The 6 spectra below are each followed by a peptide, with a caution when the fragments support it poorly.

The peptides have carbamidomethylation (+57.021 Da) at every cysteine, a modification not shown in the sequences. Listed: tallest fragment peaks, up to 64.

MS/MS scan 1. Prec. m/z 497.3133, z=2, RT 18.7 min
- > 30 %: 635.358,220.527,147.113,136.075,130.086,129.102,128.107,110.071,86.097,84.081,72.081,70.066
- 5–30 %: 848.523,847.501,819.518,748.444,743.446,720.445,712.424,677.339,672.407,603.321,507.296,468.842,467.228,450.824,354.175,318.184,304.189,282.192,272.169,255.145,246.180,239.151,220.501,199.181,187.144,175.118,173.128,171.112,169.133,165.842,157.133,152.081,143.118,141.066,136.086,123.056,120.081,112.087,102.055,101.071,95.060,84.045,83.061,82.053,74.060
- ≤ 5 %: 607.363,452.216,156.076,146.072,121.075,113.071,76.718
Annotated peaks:
y_1: 147.11
y_2: 246.18
y_6: 712.42
b_2: 282.19
b_4: 507.30
b_5: 635.36
b_5(2+): 318.18
b_6: 748.44
b_7: 847.50
y_1-H2O: 129.10
y_1-NH3: 130.09
a_5: 607.36
a_6: 720.45
a_7: 819.52
int PQQ: 354.18
immonium P: 70.07
immonium V: 72.08
immonium Q-NH3: 84.05
immonium K-NH3: 84.08
immonium L/I: 86.10
immonium Q: 101.07
immonium R-NH3: 112.09
Candidate peptides:
1. (+26.02)-VRPQQLVK (0.65)

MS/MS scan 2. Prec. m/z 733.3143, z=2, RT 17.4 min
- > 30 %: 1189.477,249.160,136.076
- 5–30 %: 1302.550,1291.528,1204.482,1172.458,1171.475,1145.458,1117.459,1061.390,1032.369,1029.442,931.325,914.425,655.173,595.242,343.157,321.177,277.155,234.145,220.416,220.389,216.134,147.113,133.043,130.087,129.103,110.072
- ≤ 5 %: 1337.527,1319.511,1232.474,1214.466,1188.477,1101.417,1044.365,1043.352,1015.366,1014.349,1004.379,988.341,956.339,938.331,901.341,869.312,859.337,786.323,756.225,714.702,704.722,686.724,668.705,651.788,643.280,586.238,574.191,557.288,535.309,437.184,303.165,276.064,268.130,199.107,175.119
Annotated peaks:
y_1: 147.11
y_2: 234.15
y_3: 321.18
y_5: 535.31
y_8: 914.43
y_9: 1029.44
y_10: 1189.48
y_10(2+): 595.24
y_11: 1302.55
y_11(2+): 651.79
b_2: 277.16
b_3: 437.18
b_7: 931.33
b_8: 1032.37
b_9: 1145.46
b_10: 1232.47
b_11: 1319.51
y_1-H2O: 129.10
y_1-NH3: 130.09
y_2-H2O: 216.13
y_3-H2O: 303.17
y_10-H2O: 1171.48
y_10-NH3: 1172.46
y_10-H2O(2+): 586.24
y_11-NH3(2+): 643.28
b_8-H2O: 1014.35
b_10-H2O: 1214.47
a_2: 249.16
a_8: 1004.38
a_9: 1117.46
a_11: 1291.53
int CD: 276.06
immonium C(cam): 133.04
immonium Y: 136.08
Candidate peptides:
1. YICDNQDTISSK, carrying a sodium ion in place of a proton (+21.982 Da) at an undetermined site (0.90)
Protein's organism: Bos taurus

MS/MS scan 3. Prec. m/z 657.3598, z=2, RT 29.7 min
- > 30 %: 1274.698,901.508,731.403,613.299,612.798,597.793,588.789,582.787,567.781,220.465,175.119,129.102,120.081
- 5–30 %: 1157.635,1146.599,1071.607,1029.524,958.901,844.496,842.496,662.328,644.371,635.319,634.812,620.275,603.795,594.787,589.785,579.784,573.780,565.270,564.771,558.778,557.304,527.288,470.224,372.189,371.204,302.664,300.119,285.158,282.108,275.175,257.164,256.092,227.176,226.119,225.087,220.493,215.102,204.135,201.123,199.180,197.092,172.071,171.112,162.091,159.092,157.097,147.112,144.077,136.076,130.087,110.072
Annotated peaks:
y_1: 175.12
y_6: 644.37
y_7: 731.40
y_9: 901.51
y_11: 1071.61
b_3: 300.12
b_5: 470.22
b_2-H2O: 225.09
b_3-H2O: 282.11
a_2: 215.10
Candidate peptides:
1. (+26.02)-DTGLGLSPTASLR (0.85)
Matched intensity: 17% | Protein's organism: Bos taurus

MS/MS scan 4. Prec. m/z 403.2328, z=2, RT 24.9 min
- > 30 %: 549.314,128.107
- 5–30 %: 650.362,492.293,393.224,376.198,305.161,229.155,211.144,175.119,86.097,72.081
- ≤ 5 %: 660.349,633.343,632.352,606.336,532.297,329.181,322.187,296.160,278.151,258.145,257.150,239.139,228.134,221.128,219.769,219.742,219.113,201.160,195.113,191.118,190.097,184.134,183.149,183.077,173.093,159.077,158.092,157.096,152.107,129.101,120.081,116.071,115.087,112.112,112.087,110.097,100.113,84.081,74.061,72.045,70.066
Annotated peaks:
y_1: 175.12
y_2: 322.19
y_3: 393.22
y_4: 492.29
y_5: 549.31
y_6: 650.36
b_2: 257.15
y_1-NH3: 158.09
y_2-NH3: 305.16
y_3-NH3: 376.20
y_6-H2O: 632.35
b_2-H2O: 239.14
b_3-H2O: 296.16
a_1: 128.11
a_2: 229.16
int GV-CO: 129.10
int GV: 157.10
int TG: 159.08
int AF-CO: 191.12
int AF: 219.11
int GVA: 228.13
int TGV: 258.15
int TGVA: 329.18
immonium V: 72.08
immonium T: 74.06
immonium L/I: 86.10
immonium R-NH3: 112.09
immonium F: 120.08
Candidate peptides:
1. (+42.01)-LTGVAFR (0.85)
Matched intensity: 82% | Protein's organism: Plasmodium falciparum

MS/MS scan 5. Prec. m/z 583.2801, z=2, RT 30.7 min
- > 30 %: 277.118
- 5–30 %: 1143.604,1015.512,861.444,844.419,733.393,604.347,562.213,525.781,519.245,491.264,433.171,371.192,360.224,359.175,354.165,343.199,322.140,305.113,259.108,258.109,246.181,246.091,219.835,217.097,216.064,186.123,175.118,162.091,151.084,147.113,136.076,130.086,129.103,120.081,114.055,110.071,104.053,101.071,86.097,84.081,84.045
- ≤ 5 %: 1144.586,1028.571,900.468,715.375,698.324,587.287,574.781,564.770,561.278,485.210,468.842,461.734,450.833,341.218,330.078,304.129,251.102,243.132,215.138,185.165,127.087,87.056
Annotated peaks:
y_1: 147.11
y_2: 246.18
y_3: 360.22
y_4: 491.26
y_5: 604.35
y_6: 733.39
y_7: 861.44
b_2: 305.11
b_3: 433.17
b_4: 562.21
y_1-H2O: 129.10
y_1-NH3: 130.09
y_3-NH3: 343.20
y_6-H2O: 715.38
y_7-NH3: 844.42
a_1: 114.06
a_2: 277.12
int EL-CO: 215.14
int EL: 243.13
int MN: 246.09
int QE: 258.11
int LMN: 359.18
int QEL: 371.19
immonium E-H2O: 84.05
immonium K-NH3: 84.08
immonium L/I: 86.10
immonium N: 87.06
immonium Q: 101.07
immonium M: 104.05
immonium Y: 136.08
Candidate peptides:
1. (+26.02)-DYQELMNVK (0.85)
Matched intensity: 62% | Protein's organism: Homo sapiens

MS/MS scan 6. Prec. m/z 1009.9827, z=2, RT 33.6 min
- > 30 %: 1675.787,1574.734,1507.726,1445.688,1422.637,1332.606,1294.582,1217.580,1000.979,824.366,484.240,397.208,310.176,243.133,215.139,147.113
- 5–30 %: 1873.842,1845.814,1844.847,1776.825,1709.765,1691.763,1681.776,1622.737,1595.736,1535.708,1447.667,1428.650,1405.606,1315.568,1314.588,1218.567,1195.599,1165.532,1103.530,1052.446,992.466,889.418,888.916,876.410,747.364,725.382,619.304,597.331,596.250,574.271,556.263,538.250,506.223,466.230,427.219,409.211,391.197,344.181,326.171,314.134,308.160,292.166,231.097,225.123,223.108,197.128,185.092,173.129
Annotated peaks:
y_1: 147.11
y_2: 310.18
y_3: 397.21
y_4: 484.24
y_6: 725.38
y_10: 1195.60
y_11: 1332.61
y_12: 1445.69
y_13: 1574.73
y_14: 1675.79
y_15: 1776.83
y_15(2+): 888.92
b_2: 243.13
b_3: 344.18
b_5: 574.27
b_7: 824.37
b_9: 1052.45
b_10: 1165.53
b_11: 1294.58
b_12: 1422.64
b_13: 1535.71
b_14: 1622.74
b_15: 1709.77
y_2-H2O: 292.17
y_4-H2O: 466.23
y_11-H2O: 1314.59
y_11-NH3: 1315.57
y_12-NH3: 1428.65
b_2-H2O: 225.12
b_3-H2O: 326.17
b_4-H2O: 427.22
b_5-H2O: 556.26
b_12-NH3: 1405.61
b_15-H2O: 1691.76
a_2: 215.14
a_13: 1507.73
a_15: 1681.78
parent-H2O(2+): 1000.98
int TE: 231.10
y_15(2+) M+1: 889.42
Candidate peptides:
1. ELTTEIDNNIEQISSYK with a sodium ion in place of a proton (+21.982 Da); the site is not settled (0.90)
Protein's organism: Homo sapiens

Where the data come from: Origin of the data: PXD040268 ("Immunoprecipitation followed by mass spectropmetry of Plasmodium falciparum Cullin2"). Material from Plasmodium falciparum 3D7 was analysed. Conditions of this sample: material: asexual blood-stage parasites (saponin-isolated); extract: anti-HA immunoprecipitate. The peptides result from digestion with trypsin. Instrument: Q Exactive HF, HCD.